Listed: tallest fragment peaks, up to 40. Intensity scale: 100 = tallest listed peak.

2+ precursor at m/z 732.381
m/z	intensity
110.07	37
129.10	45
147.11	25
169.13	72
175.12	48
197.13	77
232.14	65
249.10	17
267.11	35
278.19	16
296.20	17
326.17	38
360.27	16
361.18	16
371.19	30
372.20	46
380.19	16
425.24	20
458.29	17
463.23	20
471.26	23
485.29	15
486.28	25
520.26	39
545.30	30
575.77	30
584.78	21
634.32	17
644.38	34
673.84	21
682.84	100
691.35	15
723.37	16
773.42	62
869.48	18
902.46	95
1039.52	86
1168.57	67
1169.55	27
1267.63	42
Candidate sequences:
  VPVEHEEVAIEGR (prob. 0.99)
PTMs: none | Formula: C63H102N18O22 | Calculated mass: 1462.7416 Da | Cleavages seen: 11 of 12 | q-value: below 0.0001 | Precursor neutral mass: 1462.747 Da
Annotation: imm H 110.07 | a2 169.13 | y1 175.12 | b2 197.13 | y2 232.14 | internal EH-H2O 249.10 | internal EH 267.11 | b3-H2O 278.19 | b3 296.20 | internal PVE 326.17 | y3 361.18 | internal AIEG 371.19 | b4 425.24 | internal PVEH 463.23 | y9 2+ 520.26 | y5 545.30 | y10-H2O 2+ 575.77 | y10 2+ 584.78 | y11 2+ 634.32 | y6 644.38 | y12-H2O 2+ 673.84 | y12 2+ 682.84 | b6 691.35 | precursor-H2O 2+ 723.37 | y7 773.42 | y8 902.46 | y9 1039.52 | y10 1168.57 | y11 1267.63

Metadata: Taxonomy: Streptomyces peucetius subsp. caesius. Protease for the digest: trypsin. The fragmentation method was HCD, and the measurements were made on Q Exactive HF.